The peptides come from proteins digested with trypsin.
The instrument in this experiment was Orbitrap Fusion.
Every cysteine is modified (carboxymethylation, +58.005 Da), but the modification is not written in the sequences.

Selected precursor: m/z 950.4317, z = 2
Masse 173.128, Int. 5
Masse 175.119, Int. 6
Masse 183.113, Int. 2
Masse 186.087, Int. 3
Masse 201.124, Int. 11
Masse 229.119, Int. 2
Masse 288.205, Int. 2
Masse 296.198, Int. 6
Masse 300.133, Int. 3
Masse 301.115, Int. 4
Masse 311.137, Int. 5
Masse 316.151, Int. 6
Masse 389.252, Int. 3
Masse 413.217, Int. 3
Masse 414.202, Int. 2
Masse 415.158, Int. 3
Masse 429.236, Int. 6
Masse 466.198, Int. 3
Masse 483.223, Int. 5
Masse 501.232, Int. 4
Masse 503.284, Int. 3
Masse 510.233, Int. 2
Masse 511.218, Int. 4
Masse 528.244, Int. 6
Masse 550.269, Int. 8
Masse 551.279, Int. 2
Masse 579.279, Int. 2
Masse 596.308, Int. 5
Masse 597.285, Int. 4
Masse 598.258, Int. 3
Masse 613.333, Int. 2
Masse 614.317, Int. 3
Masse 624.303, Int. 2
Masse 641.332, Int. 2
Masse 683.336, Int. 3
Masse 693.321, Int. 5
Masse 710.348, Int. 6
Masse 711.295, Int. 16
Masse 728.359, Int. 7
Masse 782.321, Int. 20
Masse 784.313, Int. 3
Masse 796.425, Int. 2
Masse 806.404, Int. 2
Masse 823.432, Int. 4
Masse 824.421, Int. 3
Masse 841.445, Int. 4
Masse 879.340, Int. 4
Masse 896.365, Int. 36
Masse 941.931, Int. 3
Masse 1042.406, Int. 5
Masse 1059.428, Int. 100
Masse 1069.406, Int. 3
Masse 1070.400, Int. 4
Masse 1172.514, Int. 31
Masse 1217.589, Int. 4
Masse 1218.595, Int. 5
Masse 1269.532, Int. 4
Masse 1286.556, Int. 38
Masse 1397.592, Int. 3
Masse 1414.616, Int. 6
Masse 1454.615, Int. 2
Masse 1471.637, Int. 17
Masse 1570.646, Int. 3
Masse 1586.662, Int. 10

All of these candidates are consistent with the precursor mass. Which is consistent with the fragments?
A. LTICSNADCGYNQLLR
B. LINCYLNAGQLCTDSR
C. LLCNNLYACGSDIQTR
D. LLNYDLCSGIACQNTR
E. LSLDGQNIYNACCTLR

E. Matched b and y ions: 2 for A, 1 for B, 1 for C, 1 for D and 17 for E.

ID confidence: confident
Annotation:
173.128 → a2
175.119 → y1
183.113 → b2-H2O
186.087 → internal GQ
201.124 → b2
229.119 → internal LD
288.205 → y2
296.198 → b3-H2O
300.133 → internal GQN
301.115 → internal DGQ
316.151 → internal SLD
389.252 → y3
413.217 → internal GQNI
414.202 → internal LDGQ
415.158 → internal DGQN
429.236 → b4
550.269 → y4
596.308 → b6-H2O
597.285 → b6-NH3
614.317 → b6
710.348 → b7-H2O
728.359 → b7
782.321 → y6
823.432 → b8-H2O
824.421 → b8-NH3
841.445 → b8
879.340 → y7-NH3
896.365 → y7
941.931 → prec-NH3²⁺
1042.406 → y8-NH3
1059.428 → y8
1172.514 → y9
1269.532 → y10-NH3
1286.556 → y10
1397.592 → y11-NH3
1414.616 → y11
1454.615 → y12-NH3
1471.637 → y12
1586.662 → y13